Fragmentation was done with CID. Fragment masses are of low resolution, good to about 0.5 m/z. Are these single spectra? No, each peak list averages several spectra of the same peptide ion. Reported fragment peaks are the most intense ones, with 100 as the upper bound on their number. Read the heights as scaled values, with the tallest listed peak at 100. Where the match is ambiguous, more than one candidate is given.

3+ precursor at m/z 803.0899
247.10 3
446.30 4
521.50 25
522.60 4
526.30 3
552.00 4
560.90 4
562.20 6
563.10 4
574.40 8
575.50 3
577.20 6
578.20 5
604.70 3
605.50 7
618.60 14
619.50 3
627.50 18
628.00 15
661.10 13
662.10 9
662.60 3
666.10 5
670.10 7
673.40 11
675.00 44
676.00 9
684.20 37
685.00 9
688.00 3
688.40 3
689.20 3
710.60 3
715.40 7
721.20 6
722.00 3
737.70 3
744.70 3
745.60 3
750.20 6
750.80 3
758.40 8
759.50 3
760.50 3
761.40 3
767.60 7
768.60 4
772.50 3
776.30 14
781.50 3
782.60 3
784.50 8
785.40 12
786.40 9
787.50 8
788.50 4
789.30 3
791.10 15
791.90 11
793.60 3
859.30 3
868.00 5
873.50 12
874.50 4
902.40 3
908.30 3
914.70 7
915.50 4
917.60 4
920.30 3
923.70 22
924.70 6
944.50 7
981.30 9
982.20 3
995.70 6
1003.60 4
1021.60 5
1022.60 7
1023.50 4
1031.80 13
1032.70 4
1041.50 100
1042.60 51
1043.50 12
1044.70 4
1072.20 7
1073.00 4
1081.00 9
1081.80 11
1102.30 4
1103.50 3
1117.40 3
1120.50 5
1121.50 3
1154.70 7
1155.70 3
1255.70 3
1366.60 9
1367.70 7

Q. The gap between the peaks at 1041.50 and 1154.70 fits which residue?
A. Observed difference: 113.20. Matching residue: leucine or isoleucine (L/I). Residue mass: 113.08.

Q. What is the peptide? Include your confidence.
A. LHGGKDAASPRYIFTM[+15.9949]LSSLAR
ID confidence: very likely

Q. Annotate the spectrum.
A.
y4 446.30
y9 1041.50
y9²⁺ 521.50
y10 1154.70
b12²⁺ 627.50
b13 1366.60
b13²⁺ 684.20
b18²⁺ 981.30
b20²⁺ 1081.80
y7-NH3 776.30
b12-H2O²⁺ 618.60
b13-H2O²⁺ 675.00
y9+i 1042.60
y10+i 1155.70
b13+i 1367.70